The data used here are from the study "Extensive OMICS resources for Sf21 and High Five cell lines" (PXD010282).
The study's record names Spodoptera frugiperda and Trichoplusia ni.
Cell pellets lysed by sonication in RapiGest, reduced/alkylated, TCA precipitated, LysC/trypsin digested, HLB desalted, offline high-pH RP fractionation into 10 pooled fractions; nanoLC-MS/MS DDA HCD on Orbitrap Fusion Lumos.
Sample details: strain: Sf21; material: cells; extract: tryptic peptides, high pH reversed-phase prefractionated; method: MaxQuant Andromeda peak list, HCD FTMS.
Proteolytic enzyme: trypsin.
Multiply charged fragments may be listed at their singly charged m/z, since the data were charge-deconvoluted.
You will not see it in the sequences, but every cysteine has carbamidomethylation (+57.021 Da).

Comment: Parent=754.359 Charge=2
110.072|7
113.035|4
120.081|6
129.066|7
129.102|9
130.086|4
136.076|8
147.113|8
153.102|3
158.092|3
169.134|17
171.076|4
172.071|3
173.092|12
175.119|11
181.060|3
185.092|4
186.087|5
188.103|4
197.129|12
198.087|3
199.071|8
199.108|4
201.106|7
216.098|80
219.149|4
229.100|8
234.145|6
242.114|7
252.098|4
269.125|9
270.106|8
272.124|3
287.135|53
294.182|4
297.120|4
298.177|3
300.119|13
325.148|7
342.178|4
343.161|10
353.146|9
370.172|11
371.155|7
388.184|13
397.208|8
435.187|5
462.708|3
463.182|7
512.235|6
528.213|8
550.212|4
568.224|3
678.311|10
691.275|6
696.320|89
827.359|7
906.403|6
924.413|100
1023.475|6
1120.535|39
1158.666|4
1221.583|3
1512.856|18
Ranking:
1. TNATPVPMPSDYSK (secure)
PTMs: none
Formula: C65H102N16O23S
Calculated mass: 1506.7024 Da
Share of listed intensity explained: 83%
Bond coverage: 11 of 13
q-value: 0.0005
Observed mass: 1506.703 Da
Residues the ladder does not order: T1-N2, P9-S10
Fragment assignments:
110.072|7 ?
113.035|4 ?
120.081|6 ?
129.066|7 ?
129.102|9 y1-H2O
130.086|4 y1-NH3
136.076|8 imm. Y
147.113|8 y1
153.102|3 ?
158.092|3 int(NA-CO)
169.134|17 int(PV-CO)
171.076|4 ?
172.071|3 ?
173.092|12 int(AT)
175.119|11 ?
181.060|3 ?
185.092|4 int(PS)
186.087|5 int(NA)
188.103|4 a2
197.129|12 int(PV)
198.087|3 b2-H2O
199.071|8 b2-NH3
199.108|4 int(TP)
201.106|7 int(PM-CO)
216.098|80 b2
219.149|4 ?
229.100|8 int(PM)
234.145|6 y2
242.114|7 ?
252.098|4 ?
269.125|9 b3-H2O
270.106|8 b3-NH3
272.124|3 ?
287.135|53 b3
294.182|4 int(PVP)
297.120|4 ?
298.177|3 int(TPV)
300.119|13 int(PSD)
325.148|7 ?
342.178|4 ?
343.161|10 ?
353.146|9 ?
370.172|11 b4-H2O
371.155|7 b4-NH3
388.184|13 b4
397.208|8 y3
435.187|5 ?
462.708|3 y8(2+)
463.182|7 int(PSDY)
512.235|6 y4
528.213|8 int(PMPSD)
550.212|4 int(PSDYS)
568.224|3 ?
678.311|10 y6-H2O
691.275|6 int(PMPSDY)
696.320|89 y6
827.359|7 y7
906.403|6 y8-H2O
924.413|100 y8
1023.475|6 y9
1120.535|39 y10
1158.666|4 ?
1221.583|3 y11
1512.856|18 ?